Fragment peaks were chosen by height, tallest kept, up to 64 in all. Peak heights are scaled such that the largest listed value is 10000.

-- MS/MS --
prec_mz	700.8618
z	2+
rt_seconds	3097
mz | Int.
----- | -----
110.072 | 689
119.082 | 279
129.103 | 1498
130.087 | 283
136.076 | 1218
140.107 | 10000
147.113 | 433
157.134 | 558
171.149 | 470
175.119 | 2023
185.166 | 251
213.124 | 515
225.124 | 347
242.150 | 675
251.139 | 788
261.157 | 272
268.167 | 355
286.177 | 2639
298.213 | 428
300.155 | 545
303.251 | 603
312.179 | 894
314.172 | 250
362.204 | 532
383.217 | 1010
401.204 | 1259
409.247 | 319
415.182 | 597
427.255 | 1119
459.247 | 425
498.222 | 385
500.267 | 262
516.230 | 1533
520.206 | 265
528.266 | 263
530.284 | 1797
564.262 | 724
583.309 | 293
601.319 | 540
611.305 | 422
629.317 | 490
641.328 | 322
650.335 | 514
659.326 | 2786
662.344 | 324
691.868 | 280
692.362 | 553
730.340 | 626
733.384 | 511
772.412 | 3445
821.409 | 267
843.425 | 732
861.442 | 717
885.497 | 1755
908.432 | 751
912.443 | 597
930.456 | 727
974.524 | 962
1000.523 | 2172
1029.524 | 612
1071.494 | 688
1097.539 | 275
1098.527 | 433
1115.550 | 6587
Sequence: TK[Propionyl]DDIIEFAHR
Probability: 90%
Mods: propionylation on K2
Elemental formula: C62H97N17O20
Theoretical neutral mass: 1399.7096 Da
Matched intensity: 51%
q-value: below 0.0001
Source protein: Protein disulfide-isomerase TMX3 (TMX3, Q96JJ7)
Protein positions: 118-128
Organism: Homo sapiens
Neutral mass: 1399.709 Da
Peak labels: 175.119 [y1]; 312.179 [y2]; 383.217 [y3]; 530.284 [y4]; 659.326 [y5]; 772.412 [y6]; 885.497 [y7]; 1000.523 [y8]; 1115.550 [y9]; 650.335 [y10^2]; 286.177 [b2]; 401.204 [b3]; 516.230 [b4]; 629.317 [b5]; 1097.539 [y9-H2O]; 1098.527 [y9-NH3]; 268.167 [b2-H2O]; 498.222 [b4-H2O]; 611.305 [b5-H2O]; 601.319 [a5]; 300.155 [int(K[Propionyl]D)]; 415.182 [int(K[Propionyl]DD)]; 528.266 [int(K[Propionyl]DDI)]; 110.072 [immonium H]

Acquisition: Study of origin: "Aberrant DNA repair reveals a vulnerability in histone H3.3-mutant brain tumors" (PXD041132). In terms of species, the sample is from Homo sapiens. Sample details: strain: U2OS; material: cells (histone gel bands from total extract). Digest: trypsin. Mass spectrometer: Q Exactive HF. Fragmentation method: HCD.